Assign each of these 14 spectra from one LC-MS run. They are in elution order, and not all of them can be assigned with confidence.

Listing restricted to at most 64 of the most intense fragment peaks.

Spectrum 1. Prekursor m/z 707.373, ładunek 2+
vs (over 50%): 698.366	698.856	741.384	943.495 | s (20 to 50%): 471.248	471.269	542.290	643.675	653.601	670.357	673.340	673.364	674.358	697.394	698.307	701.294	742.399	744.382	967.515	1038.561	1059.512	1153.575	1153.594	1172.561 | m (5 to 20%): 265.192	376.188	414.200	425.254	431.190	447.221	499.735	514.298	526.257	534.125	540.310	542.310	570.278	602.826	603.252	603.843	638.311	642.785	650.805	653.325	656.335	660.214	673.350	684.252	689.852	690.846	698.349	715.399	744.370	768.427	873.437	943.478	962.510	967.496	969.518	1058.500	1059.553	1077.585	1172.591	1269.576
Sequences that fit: unidentified

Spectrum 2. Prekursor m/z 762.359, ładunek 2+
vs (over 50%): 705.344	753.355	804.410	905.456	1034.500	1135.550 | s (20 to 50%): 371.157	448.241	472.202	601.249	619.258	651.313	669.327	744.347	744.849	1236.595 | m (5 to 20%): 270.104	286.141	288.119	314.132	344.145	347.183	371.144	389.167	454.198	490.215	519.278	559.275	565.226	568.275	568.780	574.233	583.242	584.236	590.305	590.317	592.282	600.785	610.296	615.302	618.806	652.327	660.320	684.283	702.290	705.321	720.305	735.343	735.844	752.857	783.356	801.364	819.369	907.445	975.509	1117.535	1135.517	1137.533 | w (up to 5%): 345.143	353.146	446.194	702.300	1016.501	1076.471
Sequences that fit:
- GETTTETVDAATAEK (prob. 75%)
Marked peaks: 286.14 int. VDA, 288.12 b(3), 371.16 b(4)-H2O, 389.17 b(4), 448.24 y(4), 472.20 b(5)-H2O, 490.22 b(5), 519.28 y(5), 559.28 y(11)-H2O^2+, 568.28 y(11)^2+, 568.78 y(11)^2+ M+1, 590.32 y(6), 601.25 b(6)-H2O, 618.81 y(12)^2+, 619.26 b(6), 660.32 y(13)-H2O^2+, 669.33 y(13)^2+, 702.29 b(7)-H2O, 705.34 y(7), 720.31 b(7), 753.36 parent-H2O^2+, 801.36 b(8)-H2O, 804.41 y(8), 819.37 b(8), 905.46 y(9), 1034.50 y(10), 1076.47 b(11), 1117.54 y(11)-H2O, 1135.55 y(11), 1236.60 y(12)

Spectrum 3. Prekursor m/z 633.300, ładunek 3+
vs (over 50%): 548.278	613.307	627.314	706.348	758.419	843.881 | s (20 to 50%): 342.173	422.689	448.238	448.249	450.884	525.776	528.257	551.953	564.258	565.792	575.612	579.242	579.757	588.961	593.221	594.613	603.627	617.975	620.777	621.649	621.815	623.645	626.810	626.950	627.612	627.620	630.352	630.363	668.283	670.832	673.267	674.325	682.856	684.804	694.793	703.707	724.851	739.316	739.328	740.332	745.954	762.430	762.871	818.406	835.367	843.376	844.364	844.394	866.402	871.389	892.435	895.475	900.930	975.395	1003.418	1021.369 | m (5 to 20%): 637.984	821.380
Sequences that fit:
- C(+57.02)SRPGN(+0.98)GIC(+57.02)HQVNLER (prob. 65%)
Marked peaks: 448.24 y(7)^2+, 528.26 y(8)^2+, 613.31 y(10)^2+, 627.62 parent-NH3^3+, 630.35 y(5), 670.83 y(11)^2+, 673.27 b(6), 758.42 y(6), 843.38 b(8), 895.48 y(7), 1003.42 b(9)

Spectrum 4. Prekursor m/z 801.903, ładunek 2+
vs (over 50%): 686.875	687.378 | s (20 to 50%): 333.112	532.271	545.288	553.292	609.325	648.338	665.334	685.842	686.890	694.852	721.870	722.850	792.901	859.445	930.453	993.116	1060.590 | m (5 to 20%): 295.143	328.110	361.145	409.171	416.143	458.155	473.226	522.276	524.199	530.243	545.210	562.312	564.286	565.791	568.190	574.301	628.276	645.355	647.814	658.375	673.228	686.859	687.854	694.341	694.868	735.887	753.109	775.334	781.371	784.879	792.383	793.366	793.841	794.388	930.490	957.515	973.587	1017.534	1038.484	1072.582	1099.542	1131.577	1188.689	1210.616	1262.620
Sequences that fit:
- NVQESSPHLFVESK picked at isotope +2 (prob. 35%)
- N(+0.98)VQESSPHLFVESK picked at isotope +1 (prob. 5%)
The 1 Da shift has two readings: isotope or deamidation.
Marked peaks (top candidate): 522.28 y(9)^2+, 565.79 y(10)^2+, 609.33 y(5), 685.84 y(12)-NH3^2+, 694.34 y(12)^2+, 792.38 parent-NH3^2+

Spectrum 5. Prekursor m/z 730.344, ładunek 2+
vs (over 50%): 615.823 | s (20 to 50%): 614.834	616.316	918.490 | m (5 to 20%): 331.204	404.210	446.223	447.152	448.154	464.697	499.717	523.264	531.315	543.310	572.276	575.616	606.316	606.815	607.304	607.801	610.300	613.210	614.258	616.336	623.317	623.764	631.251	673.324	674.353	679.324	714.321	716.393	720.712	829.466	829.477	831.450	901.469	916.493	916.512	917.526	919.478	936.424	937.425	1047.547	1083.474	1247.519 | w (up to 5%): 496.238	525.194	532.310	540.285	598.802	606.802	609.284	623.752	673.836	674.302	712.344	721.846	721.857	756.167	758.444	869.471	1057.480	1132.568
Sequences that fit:
- IVYM(+15.99)FDEVDPSK picked at isotope +1 (prob. 65%)
Marked peaks: 331.20 y(3), 446.22 y(4), 523.26 b(4), 623.76 y(10)^2+, 936.42 y(8), 937.43 y(8) M+1, 1083.47 y(9)

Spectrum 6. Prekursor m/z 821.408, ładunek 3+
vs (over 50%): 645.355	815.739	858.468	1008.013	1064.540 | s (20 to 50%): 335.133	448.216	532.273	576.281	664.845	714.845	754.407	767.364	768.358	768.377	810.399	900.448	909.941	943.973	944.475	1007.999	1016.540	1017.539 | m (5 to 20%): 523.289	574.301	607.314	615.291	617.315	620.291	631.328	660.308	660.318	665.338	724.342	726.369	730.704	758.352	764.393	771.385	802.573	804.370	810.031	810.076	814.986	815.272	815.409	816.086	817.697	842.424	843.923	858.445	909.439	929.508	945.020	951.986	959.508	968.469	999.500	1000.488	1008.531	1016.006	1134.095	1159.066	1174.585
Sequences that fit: unidentified

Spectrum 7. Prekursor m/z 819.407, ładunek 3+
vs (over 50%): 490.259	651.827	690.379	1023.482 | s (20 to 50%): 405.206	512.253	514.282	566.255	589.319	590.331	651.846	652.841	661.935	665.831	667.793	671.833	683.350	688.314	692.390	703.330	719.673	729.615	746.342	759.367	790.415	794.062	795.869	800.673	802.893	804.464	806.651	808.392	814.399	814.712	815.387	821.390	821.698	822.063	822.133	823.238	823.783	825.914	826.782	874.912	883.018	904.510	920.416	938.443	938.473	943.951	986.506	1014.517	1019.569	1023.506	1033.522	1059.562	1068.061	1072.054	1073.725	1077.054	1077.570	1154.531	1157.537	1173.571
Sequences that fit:
- VAGMEK(+14.02)VYMMPDGETITVSVER (prob. 20%)
- VAGME(+14.02)KVYMMPDGETITVSVER (prob. 15%)
The site of the modification is ambiguous.
Marked peaks (top candidate): 490.26 y(4), 512.25 b(9)^2+, 589.32 y(5), 651.83 y(12)^2+, 690.38 y(6), 703.33 b(13)-H2O^2+, 874.91 b(16)-H2O^2+, 904.51 y(8), 1023.51 b(9), 1154.53 b(10)

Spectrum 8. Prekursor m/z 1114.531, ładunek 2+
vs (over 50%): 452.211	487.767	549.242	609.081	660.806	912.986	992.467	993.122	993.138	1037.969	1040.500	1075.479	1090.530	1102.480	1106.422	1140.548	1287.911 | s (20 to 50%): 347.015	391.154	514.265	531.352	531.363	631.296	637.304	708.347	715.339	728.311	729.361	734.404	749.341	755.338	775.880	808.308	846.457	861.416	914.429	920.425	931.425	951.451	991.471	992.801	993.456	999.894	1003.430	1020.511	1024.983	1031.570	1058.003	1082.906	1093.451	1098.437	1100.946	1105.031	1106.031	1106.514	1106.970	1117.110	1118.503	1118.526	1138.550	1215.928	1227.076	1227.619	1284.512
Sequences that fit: unknown

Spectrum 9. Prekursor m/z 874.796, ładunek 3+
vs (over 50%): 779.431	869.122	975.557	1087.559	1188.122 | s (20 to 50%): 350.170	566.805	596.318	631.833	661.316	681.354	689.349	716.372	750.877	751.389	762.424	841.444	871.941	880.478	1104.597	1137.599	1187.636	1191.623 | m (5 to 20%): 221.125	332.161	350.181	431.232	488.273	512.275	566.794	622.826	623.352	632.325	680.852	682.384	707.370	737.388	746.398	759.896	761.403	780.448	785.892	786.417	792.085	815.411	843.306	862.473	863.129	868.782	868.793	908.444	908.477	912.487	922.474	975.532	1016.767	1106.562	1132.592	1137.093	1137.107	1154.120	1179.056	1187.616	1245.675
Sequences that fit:
- TFTVTEKPEVIDASELT(-18.01)PAVTTYK (prob. 55%)
- TFTVTEKPEVIDASE(-18.01)LTPAVTTYK (prob. 10%)
The site of the modification is ambiguous.
Marked peaks (top candidate): 221.13 a(2), 332.16 b(3)-H2O, 350.17 b(3), 431.23 b(4)-H2O, 488.27 y(9)^2+, 512.28 y(4), 566.79 b(10)^2+, 596.32 y(11)^2+, 622.83 y(12)-H2O^2+, 623.35 b(11)^2+, 631.83 y(12)^2+, 661.32 b(6)-H2O, 680.85 b(12)^2+, 681.35 b(12)^2+ M+1, 682.38 y(6), 689.35 y(13)^2+, 707.37 b(13)-H2O^2+, 716.37 b(13)^2+, 737.39 y(14)-NH3^2+, 750.88 b(14)-H2O^2+, 751.39 b(14)-NH3^2+, 759.90 b(14)^2+, 779.43 y(7), 786.42 y(15)-H2O^2+, 792.09 y(22)^3+, 815.41 b(15)-H2O^2+, 862.47 y(8), 868.78 parent-H2O^3+, 869.12 parent-NH3^3+, 871.94 b(16)-H2O^2+, 908.48 y(17)^2+, 922.47 b(17)^2+, 975.56 y(9), 1087.56 y(20)^2+, 1104.60 y(10), 1106.56 b(21)^2+, 1132.59 b(10), 1137.09 y(21)^2+, 1137.60 y(21)^2+ M+1, 1187.62 y(22)^2+, 1191.62 y(11), 1245.68 b(11)

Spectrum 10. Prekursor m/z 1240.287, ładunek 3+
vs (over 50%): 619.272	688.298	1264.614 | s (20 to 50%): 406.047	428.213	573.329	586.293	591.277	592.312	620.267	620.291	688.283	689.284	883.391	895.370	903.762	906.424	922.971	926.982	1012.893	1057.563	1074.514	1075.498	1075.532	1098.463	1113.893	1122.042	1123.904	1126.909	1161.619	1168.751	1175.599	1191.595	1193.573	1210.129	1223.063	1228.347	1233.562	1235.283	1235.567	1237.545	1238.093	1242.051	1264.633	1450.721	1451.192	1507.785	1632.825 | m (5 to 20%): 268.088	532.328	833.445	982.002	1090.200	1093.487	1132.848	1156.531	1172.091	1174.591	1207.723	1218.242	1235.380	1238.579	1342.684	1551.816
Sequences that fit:
- Q(-17.03)SSGLYSLSSVVSVTSSSQPVTC(+57.02)NVAHPATNTKVDK (prob. 35%)
Marked peaks: 268.09 b(3)-H2O, 573.33 y(5)-NH3, 591.28 a(6), 619.27 b(6), 688.30 b(7)-H2O, 689.28 b(7)-NH3, 906.42 b(9), 982.00 y(18)-NH3^2+, 1074.51 b(11)-H2O, 1075.50 b(11)-NH3, 1191.60 b(12), 1264.63 y(24)^2+, 1450.72 y(28)^2+

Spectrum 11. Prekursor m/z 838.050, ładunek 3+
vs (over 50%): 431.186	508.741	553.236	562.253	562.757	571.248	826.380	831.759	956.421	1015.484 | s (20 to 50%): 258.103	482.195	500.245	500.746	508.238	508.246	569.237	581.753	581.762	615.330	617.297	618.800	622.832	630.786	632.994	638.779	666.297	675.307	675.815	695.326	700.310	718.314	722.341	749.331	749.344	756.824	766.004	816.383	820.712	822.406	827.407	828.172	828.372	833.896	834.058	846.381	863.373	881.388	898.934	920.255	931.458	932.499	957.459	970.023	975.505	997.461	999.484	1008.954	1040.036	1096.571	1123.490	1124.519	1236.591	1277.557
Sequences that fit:
- EQQNAFYEILNM(+15.99)P(+15.99)NLNEEQR (prob. 40%)
Marked peaks: 482.20 b(4)-H2O, 508.25 y(8)^2+, 553.24 b(5)-H2O, 571.25 b(5), 581.76 y(9)^2+, 638.78 y(10)^2+, 675.31 y(5), 695.33 y(11)^2+, 700.31 b(6)-H2O, 718.31 b(6), 816.38 y(13)^2+, 863.37 b(7)-H2O, 881.39 b(7), 997.46 y(8)-H2O, 1015.48 y(8), 1123.49 b(9), 1236.59 b(10)

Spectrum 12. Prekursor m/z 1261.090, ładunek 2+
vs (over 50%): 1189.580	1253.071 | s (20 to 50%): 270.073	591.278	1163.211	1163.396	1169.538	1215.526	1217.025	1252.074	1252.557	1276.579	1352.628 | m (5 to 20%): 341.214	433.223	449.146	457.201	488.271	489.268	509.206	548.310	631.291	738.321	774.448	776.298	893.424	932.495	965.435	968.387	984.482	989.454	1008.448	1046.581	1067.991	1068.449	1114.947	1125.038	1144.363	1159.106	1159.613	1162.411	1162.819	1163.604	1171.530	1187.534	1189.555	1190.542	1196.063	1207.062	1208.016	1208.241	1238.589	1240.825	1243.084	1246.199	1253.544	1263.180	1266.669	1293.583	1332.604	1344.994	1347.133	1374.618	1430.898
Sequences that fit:
- SVSLTCM(+15.99)INGFYPSDISVEWEK (prob. 75%)
Marked peaks: 488.27 b(5), 591.28 b(6), 738.32 b(7), 965.44 b(9), 1008.45 y(17)-H2O^2+, 1067.99 y(18)^2+, 1169.54 b(11), 1189.58 y(10), 1252.07 parent-H2O^2+, 1252.56 parent-NH3^2+, 1332.60 b(12), 1352.63 y(11)

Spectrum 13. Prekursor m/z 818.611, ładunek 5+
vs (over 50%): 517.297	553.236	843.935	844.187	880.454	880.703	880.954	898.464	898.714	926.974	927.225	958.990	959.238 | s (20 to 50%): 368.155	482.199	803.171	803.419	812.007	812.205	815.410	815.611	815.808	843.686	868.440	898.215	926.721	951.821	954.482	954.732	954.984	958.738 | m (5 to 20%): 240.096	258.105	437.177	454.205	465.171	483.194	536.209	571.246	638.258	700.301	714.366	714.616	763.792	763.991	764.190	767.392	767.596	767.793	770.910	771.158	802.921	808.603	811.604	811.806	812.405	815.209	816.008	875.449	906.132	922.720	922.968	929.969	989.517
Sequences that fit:
- EQQNAFYEILHLPNLTEEQRN(+0.98)GFIQSLKDDPSVSK (prob. 35%)
- EQQNAFYEILHLPNLTEEQRNGFIQSLKDDPSVSK picked at isotope +1 (prob. 10%)
- EQQNAFYEILHLPN(+0.98)LTEEQRNGFIQSLKDDPSVSK (prob. 5%)
Marked peaks (top candidate): 240.10 b(2)-H2O, 258.11 b(2), 368.16 b(3)-H2O, 482.20 b(4)-H2O, 517.30 y(5), 553.24 b(5)-H2O, 571.25 b(5), 700.30 b(6)-H2O, 815.21 parent-NH3^5+, 815.41 parent-NH3^5+ M+1, 815.61 parent-NH3^5+ M+2, 815.81 parent-NH3^5+ M+3, 868.44 y(23)^3+, 875.45 y(8), 906.13 y(24)^3+, 951.82 y(25)^3+, 989.52 y(26)^3+

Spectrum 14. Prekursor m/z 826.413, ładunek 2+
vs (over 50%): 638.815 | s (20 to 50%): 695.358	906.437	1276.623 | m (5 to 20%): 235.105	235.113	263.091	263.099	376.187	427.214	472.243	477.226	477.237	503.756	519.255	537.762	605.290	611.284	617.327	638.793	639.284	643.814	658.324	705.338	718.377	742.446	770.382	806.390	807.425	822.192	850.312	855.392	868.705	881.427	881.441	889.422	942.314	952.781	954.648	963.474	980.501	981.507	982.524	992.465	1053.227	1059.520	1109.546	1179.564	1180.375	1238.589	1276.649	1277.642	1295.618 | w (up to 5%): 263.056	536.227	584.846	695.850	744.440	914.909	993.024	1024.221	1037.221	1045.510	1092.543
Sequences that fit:
- DFLPSSVTFSW(+3.99)SFK (prob. 35%)
Marked peaks: 235.11 a(2), 376.19 b(3), 472.24 int. PSSVT, 537.76 y(9)-H2O^2+, 638.82 y(11)^2+, 658.32 y(5), 695.36 y(12)^2+, 906.44 y(7), 1092.54 y(9), 1179.56 y(10), 1276.62 y(11)

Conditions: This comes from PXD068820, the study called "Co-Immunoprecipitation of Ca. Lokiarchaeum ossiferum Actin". Sample source (organism): Candidatus Lokiarchaeum ossiferum. The protease used was trypsin. Spectrometer: timsTOF HT.